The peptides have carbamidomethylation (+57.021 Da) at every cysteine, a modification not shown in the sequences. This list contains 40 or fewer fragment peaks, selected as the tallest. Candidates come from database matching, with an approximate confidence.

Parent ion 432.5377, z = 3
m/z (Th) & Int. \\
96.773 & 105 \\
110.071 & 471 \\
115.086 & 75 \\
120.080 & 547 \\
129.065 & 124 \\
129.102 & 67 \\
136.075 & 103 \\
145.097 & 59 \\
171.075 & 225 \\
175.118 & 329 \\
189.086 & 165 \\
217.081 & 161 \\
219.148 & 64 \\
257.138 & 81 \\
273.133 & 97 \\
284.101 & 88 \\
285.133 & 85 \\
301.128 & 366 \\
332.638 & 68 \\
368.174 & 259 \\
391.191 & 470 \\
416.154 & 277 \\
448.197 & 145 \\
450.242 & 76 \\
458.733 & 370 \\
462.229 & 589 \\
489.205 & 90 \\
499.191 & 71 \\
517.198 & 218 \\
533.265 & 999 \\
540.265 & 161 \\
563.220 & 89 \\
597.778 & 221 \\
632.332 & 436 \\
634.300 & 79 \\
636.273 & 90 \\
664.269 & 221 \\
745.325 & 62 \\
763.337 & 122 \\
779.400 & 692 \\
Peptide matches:
  TDYHFVAASER, 0.99
Modifications: none
Molecular formula: C57H82N16O19
Precursor error: -2.3 ppm
Bonds covered: 9 of 10
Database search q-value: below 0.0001
Assigned peaks: [(110.071, "imm. H"), (120.080, "imm. F"), (136.075, "imm. Y"), (175.118, "y1"), (189.086, "a2"), (217.081, "b2"), (257.138, "internal HF-CO"), (273.133, "internal YH-CO"), (285.133, "internal HF"), (301.128, "internal YH"), (332.638, "b5++"), (391.191, "y3"), (416.154, "internal DYH"), (448.197, "internal YHF"), (458.733, "y8++"), (462.229, "y4"), (489.205, "a4"), (499.191, "b4-H2O"), (517.198, "b4"), (533.265, "y5"), (540.265, "y9++"), (563.220, "internal DYHF"), (597.778, "y10++"), (632.332, "y6"), (636.273, "a5"), (664.269, "b5"), (745.325, "b6-H2O"), (763.337, "b6"), (779.400, "y7")]

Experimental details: Experimental condition: organism: Synechococcus; treatment: cyanophage infection. The sample was digested using trypsin. Fragmentation: HCD; instrument: Q Exactive.